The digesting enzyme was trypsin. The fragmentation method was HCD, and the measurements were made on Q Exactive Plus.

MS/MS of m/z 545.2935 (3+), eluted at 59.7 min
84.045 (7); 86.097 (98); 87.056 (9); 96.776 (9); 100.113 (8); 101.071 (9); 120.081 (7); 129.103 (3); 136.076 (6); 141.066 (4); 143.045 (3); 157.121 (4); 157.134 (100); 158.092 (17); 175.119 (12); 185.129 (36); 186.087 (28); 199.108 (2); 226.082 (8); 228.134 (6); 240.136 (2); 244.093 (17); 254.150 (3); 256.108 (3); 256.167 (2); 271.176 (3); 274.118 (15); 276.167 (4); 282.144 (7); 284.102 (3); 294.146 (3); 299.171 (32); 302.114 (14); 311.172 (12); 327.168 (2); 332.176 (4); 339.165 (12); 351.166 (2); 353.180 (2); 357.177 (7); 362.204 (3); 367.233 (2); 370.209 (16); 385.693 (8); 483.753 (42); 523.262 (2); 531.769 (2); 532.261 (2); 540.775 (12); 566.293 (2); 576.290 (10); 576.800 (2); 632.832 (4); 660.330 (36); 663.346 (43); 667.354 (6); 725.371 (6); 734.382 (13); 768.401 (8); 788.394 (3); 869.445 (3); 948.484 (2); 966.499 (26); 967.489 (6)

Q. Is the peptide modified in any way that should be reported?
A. No, none.

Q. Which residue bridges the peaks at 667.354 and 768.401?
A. With a residue mass of 101.048, threonine (T) matches the gap of 101.047.

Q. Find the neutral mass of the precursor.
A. The value is 1632.859 Da, the product of (m/z − 1.00728) and 3.

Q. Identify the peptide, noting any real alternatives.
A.
- AINALANPTTNSYKR, confident, 99%

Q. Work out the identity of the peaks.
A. a2 (157.134); imm L/I (86.097); y8²⁺ (483.753); b2 (185.129); b3 (299.171); int(NA) (186.087); y8 (966.499); y1-NH3 (158.092); b4 (370.209); y1 (175.119); y9²⁺ (540.775); y10²⁺ (576.290); imm N (87.056); y6 (768.401); b3-NH3 (282.144); y5 (667.354); imm Y (136.076); y13²⁺ (725.371); int(IN) (228.134); y11²⁺ (632.832); a3 (271.176); y7 (869.445); b4-NH3 (353.180); y8-H2O (948.484); int(PT) (199.108); y9-H2O²⁺ (531.769); int(ALA) (256.167); y9-NH3²⁺ (532.261)
Likely co-fragmented peptide: ENIAPGFSQK (2+), giving b2 (244.093); b3 (357.177); y3 (362.204); y5 (566.293); y6 (663.346); y7 (734.382)